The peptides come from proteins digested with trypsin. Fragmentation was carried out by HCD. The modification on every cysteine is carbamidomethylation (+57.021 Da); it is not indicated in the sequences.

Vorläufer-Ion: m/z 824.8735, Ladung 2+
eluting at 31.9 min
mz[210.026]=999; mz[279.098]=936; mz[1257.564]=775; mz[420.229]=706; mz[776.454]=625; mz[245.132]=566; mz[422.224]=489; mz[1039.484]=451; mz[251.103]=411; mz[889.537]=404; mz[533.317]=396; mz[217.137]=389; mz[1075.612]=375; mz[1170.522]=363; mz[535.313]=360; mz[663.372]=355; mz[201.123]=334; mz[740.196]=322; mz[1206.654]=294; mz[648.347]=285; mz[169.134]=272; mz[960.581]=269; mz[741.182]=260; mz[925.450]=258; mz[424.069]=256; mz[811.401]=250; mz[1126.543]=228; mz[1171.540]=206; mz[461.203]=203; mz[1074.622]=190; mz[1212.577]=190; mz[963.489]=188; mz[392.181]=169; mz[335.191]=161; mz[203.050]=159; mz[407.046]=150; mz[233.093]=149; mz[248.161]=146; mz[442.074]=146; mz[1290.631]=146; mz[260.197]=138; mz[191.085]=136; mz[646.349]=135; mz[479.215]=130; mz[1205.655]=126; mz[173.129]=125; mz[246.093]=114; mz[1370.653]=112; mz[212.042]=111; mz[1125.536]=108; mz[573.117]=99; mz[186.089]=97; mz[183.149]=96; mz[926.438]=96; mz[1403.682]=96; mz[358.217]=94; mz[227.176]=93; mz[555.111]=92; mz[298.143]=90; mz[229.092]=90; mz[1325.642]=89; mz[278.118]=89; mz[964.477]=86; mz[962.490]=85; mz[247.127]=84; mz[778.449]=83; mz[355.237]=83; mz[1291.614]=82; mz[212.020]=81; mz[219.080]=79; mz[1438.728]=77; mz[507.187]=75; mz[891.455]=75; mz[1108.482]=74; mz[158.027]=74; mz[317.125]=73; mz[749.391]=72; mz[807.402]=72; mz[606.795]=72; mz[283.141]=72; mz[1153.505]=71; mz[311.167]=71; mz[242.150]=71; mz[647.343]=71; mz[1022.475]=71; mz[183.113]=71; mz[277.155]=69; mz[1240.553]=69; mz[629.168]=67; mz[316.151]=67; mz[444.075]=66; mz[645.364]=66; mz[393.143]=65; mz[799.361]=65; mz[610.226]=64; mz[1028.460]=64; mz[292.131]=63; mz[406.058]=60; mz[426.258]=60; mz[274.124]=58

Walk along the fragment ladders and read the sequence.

The precursor appears at m/z 824.8735 with charge 2+; its neutral mass is 1647.732 Da.

From a start of water plus a proton (19.018), the y ions read from the C-terminal end:
y2 260.197: +241.179 = a mass that would fit K + L/I
y3 420.229: +160.032 = C(+57.02)
y4 533.317: +113.088 = L/I
y5 648.347: +115.030 = D
y6 811.401: +163.054 = Y
y7 925.450: +114.049 = N
y8 1039.484: +114.034 = N
y9 1170.522: +131.038 = M
y10 1257.564: +87.042 = S
y11 1370.653: +113.089 = L/I
Last y ion to whole peptide (MH+): 278.09 = a mass that would fit D + Y, or M + M(+15.99)

Reading the b ions from the N-terminus, with a proton (1.007) as the start:
b2 279.098: +278.091 = a mass that would fit D + Y, or F + M, or M + M(+15.99)
b3 392.181: +113.083 = L/I
b4 479.215: +87.034 = S

Reading, N- to C-terminus: <gap 278.091>LSMNNYDLC<gap 241.179> (unresolved stretches are given as masses). L stands for leucine or isoleucine, which have the same mass.

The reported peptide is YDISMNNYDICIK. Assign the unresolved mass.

YD weighs 278.090, for the gap of 278.091.
IK weighs 241.179, for the gap of 241.179.
Whole peptide: calculated 1647.727 Da, measured 1647.732.

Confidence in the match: confident, 99%
Annotated peaks: 251.10: a2; 260.20: y2; 279.10: b2; 298.14: internal DIS-H2O; 316.15: internal DIS; 392.18: b3; 393.14: internal NYD; 420.23: y3; 461.20: b4-H2O; 479.22: b4; 507.19: internal NNYD; 533.32: y4; 648.35: y5; 811.40: y6; 925.45: y7; 1022.48: y8-NH3; 1039.48: y8; 1153.51: y9-NH3; 1170.52: y9; 1240.55: y10-NH3; 1257.56: y10; 1370.65: y11